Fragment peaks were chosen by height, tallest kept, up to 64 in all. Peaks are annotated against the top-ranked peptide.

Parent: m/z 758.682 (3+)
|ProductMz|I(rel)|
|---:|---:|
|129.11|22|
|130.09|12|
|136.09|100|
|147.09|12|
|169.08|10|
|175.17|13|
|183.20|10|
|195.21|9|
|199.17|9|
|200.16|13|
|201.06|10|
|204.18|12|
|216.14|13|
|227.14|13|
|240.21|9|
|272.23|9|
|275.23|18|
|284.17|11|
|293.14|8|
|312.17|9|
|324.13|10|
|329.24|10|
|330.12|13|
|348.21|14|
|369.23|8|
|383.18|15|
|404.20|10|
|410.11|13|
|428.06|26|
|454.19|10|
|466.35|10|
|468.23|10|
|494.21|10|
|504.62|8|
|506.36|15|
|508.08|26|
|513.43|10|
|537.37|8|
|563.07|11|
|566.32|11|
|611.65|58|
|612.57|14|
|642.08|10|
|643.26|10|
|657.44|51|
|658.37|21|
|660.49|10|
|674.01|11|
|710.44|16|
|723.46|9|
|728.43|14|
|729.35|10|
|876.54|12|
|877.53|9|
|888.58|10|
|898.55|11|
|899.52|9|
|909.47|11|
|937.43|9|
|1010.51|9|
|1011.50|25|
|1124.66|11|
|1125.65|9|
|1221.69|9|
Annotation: y1 147.09; y2 204.18; y3 275.23; y4 404.20; y7 657.44; y7^2 329.24; y8 728.43; y10 898.55; y12 1124.66; y12^2 563.07; y13 1221.69; y13^2 611.65; b2 216.14; b4 330.12; y1-H2O 129.11; y11-NH3 1010.51; b4-H2O 312.17; b5-H2O 369.23; y15^2 or y8-H2O 710.44; y7 13C 658.37; y12 13C 1125.65
Best hit: SQGGGDSVS(+79.97)PTPPEGLAPGVEAGK
Confidence: 70%
Alternatives: SQGGGDS(+79.97)VSPTPPEGLAPGVEAGK, probability 20%; SQGGGDSVSPT(+79.97)PPEGLAPGVEAGK, probability 5%
These differ only in where the modification sits.
From protein: Active breakpoint cluster region-related protein (Abr, Q5SSL4)
Position in protein: 64-87
Neutral mass: 2273.024 Da

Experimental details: The material is from Mus musculus. Instrument of acquisition: Orbitrap Fusion Lumos. Fragments were measured at unit resolution, so match them within 0.5 m/z.